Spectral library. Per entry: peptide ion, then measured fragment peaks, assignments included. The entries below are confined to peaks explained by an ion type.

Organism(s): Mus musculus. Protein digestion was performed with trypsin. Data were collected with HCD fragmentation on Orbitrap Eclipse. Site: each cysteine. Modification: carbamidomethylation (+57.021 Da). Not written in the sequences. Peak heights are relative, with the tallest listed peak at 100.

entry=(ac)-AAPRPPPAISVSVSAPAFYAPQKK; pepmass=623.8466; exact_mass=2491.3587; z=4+
m/z  norm. int.  ion
120.081  9  imm(F)
129.102  28  y1-H2O+
185.093  8  b2+
256.129  13  internal SAP
268.157  9  b5++
274.141  9  internal SVS
275.211  8  y2+
327.167  18  internal SAPA
354.213  10  internal PQK
438.246  28  b4+
500.321  33  y4+
525.291  49  y9++
571.352  12  y5+
604.328  23  y11++
697.374  26  y13++
734.413  15  y6+
772.442  22  a8+
800.440  100  b8+
881.480  10  y7+
913.513  21  b9+
982.540  20  b10-H2O+
1000.545  10  b10+
1049.572  61  y9+
1120.604  11  y10+
1207.644  26  y11+
Confidence: 0.99